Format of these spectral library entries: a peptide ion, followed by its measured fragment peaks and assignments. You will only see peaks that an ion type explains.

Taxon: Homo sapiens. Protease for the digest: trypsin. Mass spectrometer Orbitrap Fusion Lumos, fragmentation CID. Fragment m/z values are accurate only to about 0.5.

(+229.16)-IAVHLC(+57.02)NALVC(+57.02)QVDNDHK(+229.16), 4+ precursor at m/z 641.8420
1320.88	45 <b10>
1244.70	45 <y8>
1026.86	151 <y15(2+) or b16(2+)>
957.90	88 <y14(2+)>
956.60	51 <y6>
912.23	201 <b14(2+)>
901.67	467 <y13(2+)>
857.57	204 <y5>
854.63	71 <b13(2+)>
821.65	501 <y12(2+)>
804.86	146 <b12(2+)>
764.68	332 <y11(2+)>
763.60	113 <b5>
742.49	116 <y4>
741.04	129 <b11(2+)>
730.67	128 <b17(3+)>
729.15	647 <y10(2+)>
672.45	392 <y9(2+)>
661.09	376 <b10(2+)>
651.59	61 <b4 iso1>
650.59	271 <b4>
628.45	135 <y3>
622.78	469 <y8(2+)>
611.50	583 <b9(2+)>
554.92	1000 <b8(2+)>
519.52	349 <b7(2+)>
513.42	705 <y2 or b3>
478.78	103 <y6(2+)>
462.43	251 <b6(2+)>
429.33	97 <y5(2+)>
414.33	126 <b2>
382.36	120 <b5(2+)>
376.32	231 <y1>
371.74	139 <y4(2+)>
343.27	53 <b1>
325.80	429 <b4(2+)>
257.25	118 <y2(2+) or b3(2+)>
Certainty: confident, 99%